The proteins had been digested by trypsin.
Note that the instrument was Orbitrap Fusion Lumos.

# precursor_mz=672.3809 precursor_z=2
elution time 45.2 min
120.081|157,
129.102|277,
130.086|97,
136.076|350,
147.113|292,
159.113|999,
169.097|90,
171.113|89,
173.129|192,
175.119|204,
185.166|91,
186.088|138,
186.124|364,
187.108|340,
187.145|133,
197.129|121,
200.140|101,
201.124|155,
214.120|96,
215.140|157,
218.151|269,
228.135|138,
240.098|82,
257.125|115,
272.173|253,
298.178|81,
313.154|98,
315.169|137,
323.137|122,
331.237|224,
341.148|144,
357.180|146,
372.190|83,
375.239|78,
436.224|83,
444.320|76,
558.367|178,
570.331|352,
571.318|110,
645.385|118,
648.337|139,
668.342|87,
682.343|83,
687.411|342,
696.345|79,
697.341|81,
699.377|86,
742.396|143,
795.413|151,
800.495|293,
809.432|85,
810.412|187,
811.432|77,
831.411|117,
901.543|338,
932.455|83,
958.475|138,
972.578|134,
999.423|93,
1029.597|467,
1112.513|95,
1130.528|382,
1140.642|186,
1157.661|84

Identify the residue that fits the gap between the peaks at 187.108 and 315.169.
With a residue mass of 128.059, glutamine (Q) matches the gap of 128.061.

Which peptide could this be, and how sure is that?
SVQGATLENILAK
Estimated probability: 99%
Other possibilities: nothing close

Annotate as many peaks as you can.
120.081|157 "?",
129.102|277 "y1-H2O",
130.086|97 "y1-NH3",
136.076|350 "?",
147.113|292 "y1",
159.113|999 "a2",
169.097|90 "b2-H2O",
171.113|89 "?",
173.129|192 "?",
175.119|204 "?",
185.166|91 "?",
186.088|138 "internal-QG",
186.124|364 "?",
187.108|340 "b2",
187.145|133 "internal-TL-CO",
197.129|121 "internal-TL-H2O",
200.140|101 "y2-H2O",
201.124|155 "y2-NH3",
214.120|96 "?",
215.140|157 "internal-TL",
218.151|269 "y2",
228.135|138 "internal-VQ",
240.098|82 "?",
257.125|115 "internal-QGA",
272.173|253 "?",
298.178|81 "?",
313.154|98 "?",
315.169|137 "b3",
323.137|122 "?",
331.237|224 "y3",
341.148|144 "?",
357.180|146 "internal-LEN",
372.190|83 "b4",
375.239|78 "?",
436.224|83 "?",
444.320|76 "y4",
558.367|178 "y5",
570.331|352 "y11-H2O(2+)",
571.318|110 "?",
645.385|118 "?",
648.337|139 "?",
668.342|87 "?",
682.343|83 "?",
687.411|342 "y6",
696.345|79 "?",
697.341|81 "?",
699.377|86 "?",
742.396|143 "?",
795.413|151 "?",
800.495|293 "y7",
809.432|85 "?",
810.412|187 "?",
811.432|77 "?",
831.411|117 "?",
901.543|338 "y8",
932.455|83 "?",
958.475|138 "?",
972.578|134 "y9",
999.423|93 "?",
1029.597|467 "y10",
1112.513|95 "?",
1130.528|382 "?",
1140.642|186 "y11-NH3",
1157.661|84 "y11"